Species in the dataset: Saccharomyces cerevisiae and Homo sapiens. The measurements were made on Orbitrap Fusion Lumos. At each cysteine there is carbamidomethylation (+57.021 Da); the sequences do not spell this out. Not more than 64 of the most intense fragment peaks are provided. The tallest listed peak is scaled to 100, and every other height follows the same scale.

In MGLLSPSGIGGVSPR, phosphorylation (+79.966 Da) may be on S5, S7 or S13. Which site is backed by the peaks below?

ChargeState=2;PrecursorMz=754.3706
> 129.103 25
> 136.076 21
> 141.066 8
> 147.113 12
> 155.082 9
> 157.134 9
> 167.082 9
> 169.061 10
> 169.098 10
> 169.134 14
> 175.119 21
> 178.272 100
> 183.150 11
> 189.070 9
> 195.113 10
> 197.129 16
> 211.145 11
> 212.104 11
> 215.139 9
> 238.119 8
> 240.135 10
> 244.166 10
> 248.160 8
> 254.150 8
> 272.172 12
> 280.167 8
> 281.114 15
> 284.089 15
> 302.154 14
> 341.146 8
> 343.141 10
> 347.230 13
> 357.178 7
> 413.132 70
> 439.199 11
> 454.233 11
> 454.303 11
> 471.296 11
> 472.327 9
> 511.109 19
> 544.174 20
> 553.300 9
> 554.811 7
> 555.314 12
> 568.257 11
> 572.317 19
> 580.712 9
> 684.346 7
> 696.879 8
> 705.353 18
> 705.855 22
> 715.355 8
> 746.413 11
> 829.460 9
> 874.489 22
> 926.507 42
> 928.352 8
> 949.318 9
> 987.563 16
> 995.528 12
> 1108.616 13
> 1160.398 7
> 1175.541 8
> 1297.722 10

The modification sits at S5, so the peptide is MGLLS(ph)PSGIGGVSPR. Ion(s) y9 at 829.460 and y10 at 926.507: match for S5, no match for S7. A modification at S5 accounts for y6 at 572.317, y9 at 829.460 and y10 at 926.507, whereas one at S13 does not.

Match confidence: firm, 99%
Peak identities: 175.119: y1; 189.070: b2; 272.172: y2; 302.154: b3; 554.811: y12-H3PO4^2+; 572.317: y6; 829.460: y9; 926.507: y10; 995.528: y11-H3PO4; 1108.616: y12-H3PO4